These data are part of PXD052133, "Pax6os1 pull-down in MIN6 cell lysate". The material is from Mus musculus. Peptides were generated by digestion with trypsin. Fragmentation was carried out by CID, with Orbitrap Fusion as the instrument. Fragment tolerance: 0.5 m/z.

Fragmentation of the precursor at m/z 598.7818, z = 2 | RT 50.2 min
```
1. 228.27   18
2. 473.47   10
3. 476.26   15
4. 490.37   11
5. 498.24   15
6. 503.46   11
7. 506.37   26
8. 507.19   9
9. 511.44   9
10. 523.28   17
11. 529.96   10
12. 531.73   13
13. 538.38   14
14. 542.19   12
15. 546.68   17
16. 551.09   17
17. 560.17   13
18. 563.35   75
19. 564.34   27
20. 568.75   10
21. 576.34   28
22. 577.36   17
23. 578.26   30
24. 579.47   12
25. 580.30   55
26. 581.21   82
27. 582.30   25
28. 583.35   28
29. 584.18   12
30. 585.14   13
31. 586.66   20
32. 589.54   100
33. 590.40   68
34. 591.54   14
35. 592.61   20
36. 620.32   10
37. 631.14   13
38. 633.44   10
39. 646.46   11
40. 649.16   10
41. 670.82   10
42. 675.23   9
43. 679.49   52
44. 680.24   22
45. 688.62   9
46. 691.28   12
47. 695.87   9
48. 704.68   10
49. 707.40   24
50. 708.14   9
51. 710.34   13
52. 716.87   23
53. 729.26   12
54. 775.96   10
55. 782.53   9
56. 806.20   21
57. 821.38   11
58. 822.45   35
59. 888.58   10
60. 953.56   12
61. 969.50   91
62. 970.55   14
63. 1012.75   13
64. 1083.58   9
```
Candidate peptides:
#1 INFDSNSAYR[Label:13C(6)15N(4)] [very strong]
Chemical formula: C45[13C]6H75N11[15N]4O18 | Calculated monoisotopic mass: 1195.5497 Da | Protein: Succinate--CoA ligase [ADP-forming] subunit beta, mitochondrial (Sucla2, Q9Z2I9) | Protein positions: 275-284 | Organism: Mus musculus
Peak annotations:
506.37,y(4)
620.32,y(5)
707.40,y(6)
822.45,y(7)
969.50,y(8)
1083.58,y(9)
228.27,b(2)
490.37,b(4)
589.54,prec-H2O 2+
507.19,y(4) 13C
970.55,y(8) 13C